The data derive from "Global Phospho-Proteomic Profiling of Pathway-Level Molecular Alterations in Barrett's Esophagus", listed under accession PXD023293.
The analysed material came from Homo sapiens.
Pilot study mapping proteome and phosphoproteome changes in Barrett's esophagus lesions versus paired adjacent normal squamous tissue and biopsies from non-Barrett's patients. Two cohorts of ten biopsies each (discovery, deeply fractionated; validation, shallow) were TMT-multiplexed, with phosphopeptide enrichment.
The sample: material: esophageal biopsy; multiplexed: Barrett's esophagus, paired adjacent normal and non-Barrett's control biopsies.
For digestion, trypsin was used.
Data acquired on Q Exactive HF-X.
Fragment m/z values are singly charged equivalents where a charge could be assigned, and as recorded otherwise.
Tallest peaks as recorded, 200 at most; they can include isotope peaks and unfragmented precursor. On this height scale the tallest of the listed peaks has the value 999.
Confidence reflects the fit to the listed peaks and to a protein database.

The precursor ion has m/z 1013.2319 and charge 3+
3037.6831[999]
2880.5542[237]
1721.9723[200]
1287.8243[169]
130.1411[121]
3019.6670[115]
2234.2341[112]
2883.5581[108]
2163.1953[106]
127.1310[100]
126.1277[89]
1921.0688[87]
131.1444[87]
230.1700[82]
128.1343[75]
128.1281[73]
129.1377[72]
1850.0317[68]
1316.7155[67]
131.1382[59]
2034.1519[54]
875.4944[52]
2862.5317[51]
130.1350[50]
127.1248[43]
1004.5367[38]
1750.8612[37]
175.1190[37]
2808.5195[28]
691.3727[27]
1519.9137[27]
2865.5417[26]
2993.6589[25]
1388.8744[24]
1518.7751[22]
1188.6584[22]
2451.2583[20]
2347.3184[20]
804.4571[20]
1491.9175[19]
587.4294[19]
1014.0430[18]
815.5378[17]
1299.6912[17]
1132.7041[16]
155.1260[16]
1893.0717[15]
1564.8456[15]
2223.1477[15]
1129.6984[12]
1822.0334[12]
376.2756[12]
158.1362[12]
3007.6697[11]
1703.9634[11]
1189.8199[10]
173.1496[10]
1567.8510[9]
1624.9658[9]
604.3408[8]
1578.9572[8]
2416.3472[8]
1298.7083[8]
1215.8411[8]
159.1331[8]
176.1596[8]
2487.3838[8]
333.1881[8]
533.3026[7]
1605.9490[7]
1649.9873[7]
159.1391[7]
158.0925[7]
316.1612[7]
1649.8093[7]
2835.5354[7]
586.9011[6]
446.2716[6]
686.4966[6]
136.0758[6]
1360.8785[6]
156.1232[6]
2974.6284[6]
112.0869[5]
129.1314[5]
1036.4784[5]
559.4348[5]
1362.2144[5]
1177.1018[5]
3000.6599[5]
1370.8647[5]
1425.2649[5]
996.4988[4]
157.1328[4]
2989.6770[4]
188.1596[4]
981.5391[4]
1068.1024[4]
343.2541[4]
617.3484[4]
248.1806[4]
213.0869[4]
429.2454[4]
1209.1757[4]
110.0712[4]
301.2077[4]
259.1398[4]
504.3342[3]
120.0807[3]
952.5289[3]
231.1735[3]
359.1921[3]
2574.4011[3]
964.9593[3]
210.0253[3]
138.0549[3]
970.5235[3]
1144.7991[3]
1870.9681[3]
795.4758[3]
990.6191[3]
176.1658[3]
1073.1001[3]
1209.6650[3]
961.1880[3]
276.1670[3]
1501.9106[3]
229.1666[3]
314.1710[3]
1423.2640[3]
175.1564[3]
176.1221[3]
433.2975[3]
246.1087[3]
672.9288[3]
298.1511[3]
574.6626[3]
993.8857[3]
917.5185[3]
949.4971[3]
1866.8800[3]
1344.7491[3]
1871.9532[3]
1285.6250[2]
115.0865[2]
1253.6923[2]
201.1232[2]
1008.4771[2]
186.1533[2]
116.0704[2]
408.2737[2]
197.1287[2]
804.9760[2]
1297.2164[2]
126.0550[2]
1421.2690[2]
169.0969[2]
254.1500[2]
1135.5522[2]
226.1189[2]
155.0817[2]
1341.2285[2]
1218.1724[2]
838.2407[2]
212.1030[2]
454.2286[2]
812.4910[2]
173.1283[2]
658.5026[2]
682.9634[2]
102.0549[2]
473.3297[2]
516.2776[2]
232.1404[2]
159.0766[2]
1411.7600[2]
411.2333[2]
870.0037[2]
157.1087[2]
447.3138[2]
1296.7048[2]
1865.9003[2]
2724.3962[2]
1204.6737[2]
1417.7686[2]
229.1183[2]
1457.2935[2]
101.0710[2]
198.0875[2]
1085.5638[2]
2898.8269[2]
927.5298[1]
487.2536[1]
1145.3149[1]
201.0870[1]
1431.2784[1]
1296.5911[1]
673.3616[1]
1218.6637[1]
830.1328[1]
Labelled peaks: 101.0710 -> immonium Q | 102.0549 -> immonium E | 112.0869 -> immonium R-NH3 | 126.1277 -> tag reporter | 127.1248 -> tag reporter | 127.1310 -> tag reporter | 128.1281 -> tag reporter | 128.1343 -> tag reporter | 129.1314 -> tag reporter | 129.1377 -> tag reporter | 130.1350 -> tag reporter | 130.1411 -> tag reporter | 131.1382 -> tag reporter | 131.1444 -> tag reporter | 157.1087 -> y1-H2O+ | 158.0925 -> y1-NH3+ | 159.0766 -> int. SA | 173.1283 -> int. LS-CO | 175.1190 -> y1+ | 176.1221 -> y1+ isotope | 201.0870 -> int. EA | 201.1232 -> int. LS | 229.1183 -> int. VE | 230.1700 -> intact tag | 231.1735 -> intact tag isotope | 246.1087 -> int. SAS | 259.1398 -> y2-NH3+ | 276.1670 -> y2+ | 314.1710 -> int. ALE | 316.1612 -> y3-NH3+ | 333.1881 -> y3+ | 359.1921 -> int. LSAS | 408.2737 -> b3++ | 429.2454 -> y4-NH3+ | 446.2716 -> y4+ | 516.2776 -> y5-NH3+ | 533.3026 -> y5+ | 559.4348 -> a1+ | 586.9011 -> b4++ | 587.4294 -> b1+ | 604.3408 -> y6+ | 658.5026 -> a2+ | 673.3616 -> y7-H2O+ | 686.4966 -> b2+ | 691.3727 -> y7+ | 804.4571 -> y8+ | 815.5378 -> b3+ | 875.4944 -> y9+ | 952.5289 -> b11-NH3++ | 1004.5367 -> y10+ | 1073.1001 -> b13-H2O++ | 1188.6584 -> y12+ | 1287.8243 -> b5+ | 1296.7048 -> b18++ | 1297.2164 -> b18++ isotope | 1298.7083 -> y13-H2O+ | 1299.6912 -> y13-NH3+ | 1316.7155 -> y13+ | 1344.7491 -> b19-NH3++ | 1360.8785 -> a6+ | 1370.8647 -> b6-H2O+ | 1388.8744 -> b6+ | 1491.9175 -> a7+ | 1501.9106 -> b7-H2O+ | 1518.7751 -> y15+ | 1519.9137 -> b7+ | 1649.8093 -> y16+ | 1703.9634 -> b9-H2O+ | 1721.9723 -> b9+ | 1750.8612 -> y17+ | 1822.0334 -> a10+ | 1850.0317 -> b10+ | 1865.9003 -> y18+ | 1893.0717 -> a11+ | 1921.0688 -> b11+ | 2034.1519 -> b12+ | 2163.1953 -> b13+ | 2223.1477 -> y19+ | 2234.2341 -> b14+ | 2347.3184 -> b15+ | 2416.3472 -> b16-H2O+ | 2451.2583 -> y21+ | 2487.3838 -> b17-H2O+ | 2574.4011 -> b18-H2O+ | 3037.6831 -> parent+
Shortlist:
1. (tmt)-K(tmt)VEK(tmt)DTMSDQALEALSASLGTR (confidence 0.99)
Mods: a TMT 6/10/11-plex tag on the N-terminus, a TMT 6/10/11-plex tag on K1 and a TMT 6/10/11-plex tag on K4
Elemental formula: C121[13C]12H228N31[15N]3O43S
Monoisotopic mass: 3036.6734 Da
Precursor mass error: +0.2 ppm
Matched intensity: 76%
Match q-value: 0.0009
From protein: Calpastatin (CAST, P20810)
Location: 280-301
Observed mass: 3036.674 Da
Stretches of unproven order: S8-D9